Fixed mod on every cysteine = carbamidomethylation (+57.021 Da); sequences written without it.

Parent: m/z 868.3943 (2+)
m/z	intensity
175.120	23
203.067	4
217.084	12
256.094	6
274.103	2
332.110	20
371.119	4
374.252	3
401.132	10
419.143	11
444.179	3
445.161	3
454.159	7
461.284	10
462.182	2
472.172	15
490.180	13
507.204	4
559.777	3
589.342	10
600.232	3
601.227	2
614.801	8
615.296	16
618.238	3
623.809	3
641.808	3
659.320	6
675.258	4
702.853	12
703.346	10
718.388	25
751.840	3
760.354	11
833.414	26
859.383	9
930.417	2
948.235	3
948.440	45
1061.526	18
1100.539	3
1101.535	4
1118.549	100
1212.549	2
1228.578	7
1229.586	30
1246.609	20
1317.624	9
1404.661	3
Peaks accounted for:
175.120: y1
374.252: y3
461.284: y4
589.342: y5
718.388: y6
833.414: y7
948.440: y8
1061.526: y9
1118.549: y10
559.777: y10 2+
1246.609: y11
623.809: y11 2+
659.320: y12 2+
1404.661: y13
760.354: y14 2+
217.084: b2
332.110: b3
419.143: b4
490.180: b5
618.238: b6
675.258: b7
1100.539: y10-H2O
1229.586: y11-NH3
614.801: y11-H2O 2+
615.296: y11-NH3 2+
751.840: y14-NH3 2+
401.132: b4-H2O
472.172: b5-H2O
600.232: b6-H2O
462.182: a5
859.383: prec-H2O 2+
203.067: int DS
256.094: int DSA-H2O
274.103: int DSA
Rank 1: TDDSAQGLDDEQSAKR
Match probability: 99%
Next best: none
Elemental formula: C67H110N22O32
Explained intensity: 87%
Protein match: TSA1-like protein (NAI2, Q9LSB4)
Protein's organism: Arabidopsis thaliana

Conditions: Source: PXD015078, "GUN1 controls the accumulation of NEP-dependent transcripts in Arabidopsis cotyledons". This one is from Arabidopsis thaliana. The sample: strain: Col-0; genotype: wild type; material: seedlings (cotyledons); treatment: lincomycin; time: 6 days after sowing; extract: soluble protein fraction. The digestion used trypsin. Instrument | Q Exactive.